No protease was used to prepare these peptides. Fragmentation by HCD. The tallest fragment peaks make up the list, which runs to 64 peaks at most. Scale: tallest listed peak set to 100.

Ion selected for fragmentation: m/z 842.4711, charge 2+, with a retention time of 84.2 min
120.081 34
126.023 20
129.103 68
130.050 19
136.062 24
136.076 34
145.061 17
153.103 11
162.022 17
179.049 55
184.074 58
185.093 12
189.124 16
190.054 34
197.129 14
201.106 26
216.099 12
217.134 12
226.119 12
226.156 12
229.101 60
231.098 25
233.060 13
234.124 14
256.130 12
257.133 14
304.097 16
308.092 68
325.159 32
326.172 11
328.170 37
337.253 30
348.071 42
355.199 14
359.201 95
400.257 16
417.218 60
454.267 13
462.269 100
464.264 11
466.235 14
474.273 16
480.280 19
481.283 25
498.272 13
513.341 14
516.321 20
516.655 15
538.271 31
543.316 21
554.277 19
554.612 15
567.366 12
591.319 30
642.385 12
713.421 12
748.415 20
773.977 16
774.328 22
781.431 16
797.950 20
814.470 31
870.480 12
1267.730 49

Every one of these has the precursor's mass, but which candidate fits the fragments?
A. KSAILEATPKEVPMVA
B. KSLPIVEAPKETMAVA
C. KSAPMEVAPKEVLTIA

A fits best. Matched ions (b and y): 11 for A, 3 for B and 1 for C.

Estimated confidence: 99%
Peak identities: 189.124 is y2, 400.257 is b4, 417.218 is y4, 513.341 is b5, 642.385 is b6, 713.421 is b7, 748.415 is b14²⁺, 797.950 is b15²⁺, 814.470 is b8, 870.480 is y8, 1267.730 is b12